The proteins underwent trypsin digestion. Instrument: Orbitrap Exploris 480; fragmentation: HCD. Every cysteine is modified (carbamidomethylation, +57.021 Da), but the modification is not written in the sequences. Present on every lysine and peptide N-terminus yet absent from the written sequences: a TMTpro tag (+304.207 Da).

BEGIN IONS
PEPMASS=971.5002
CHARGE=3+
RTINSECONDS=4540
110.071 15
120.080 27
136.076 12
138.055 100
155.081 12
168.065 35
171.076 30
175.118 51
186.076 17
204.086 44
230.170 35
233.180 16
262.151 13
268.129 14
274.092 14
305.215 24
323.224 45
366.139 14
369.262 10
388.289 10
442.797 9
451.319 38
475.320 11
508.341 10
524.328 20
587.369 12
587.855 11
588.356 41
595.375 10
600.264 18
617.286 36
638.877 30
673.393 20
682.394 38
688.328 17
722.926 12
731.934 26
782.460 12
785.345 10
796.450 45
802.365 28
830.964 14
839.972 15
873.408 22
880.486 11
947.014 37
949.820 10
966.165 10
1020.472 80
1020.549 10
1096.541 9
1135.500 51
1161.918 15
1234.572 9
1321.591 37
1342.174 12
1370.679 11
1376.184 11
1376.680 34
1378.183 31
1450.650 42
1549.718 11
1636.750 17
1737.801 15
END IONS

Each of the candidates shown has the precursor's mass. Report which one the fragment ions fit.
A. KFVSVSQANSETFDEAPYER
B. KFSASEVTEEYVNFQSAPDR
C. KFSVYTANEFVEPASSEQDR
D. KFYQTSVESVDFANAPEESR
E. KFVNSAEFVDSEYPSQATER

The answer is D, KFYQTSVESVDFANAPEESR.

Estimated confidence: secure, 99%
Fragment ions:
- 1020.472: y9
- 175.118: y1
- 1135.500: y10
- 796.450: b8^2+
- 1450.650: y13
- 588.356: b4^2+
- 682.394: b6^2+
- 1321.591: y12
- 947.014: b11^2+
- 617.286: y5
- 638.877: b5^2+
- 802.365: y7
- 120.080: immonium F
- 731.934: b7^2+
- 305.215: intact tag
- 873.408: y8
- 673.393: b6-H2O^2+
- 524.328: b3^2+
- 600.264: y5-NH3
- 1636.750: y15
- 688.328: y6
- 1737.801: y16
- 839.972: b9^2+
- 830.964: b9-H2O^2+
- 262.151: y2
- 136.076: immonium Y
- 722.926: b7-H2O^2+
- 880.486: b10-H2O^2+
- 1549.718: y14
- 785.345: y7-NH3
- 369.262: b1^2+
- 1020.549: b12^2+
- 1234.572: y11
- 442.797: b2^2+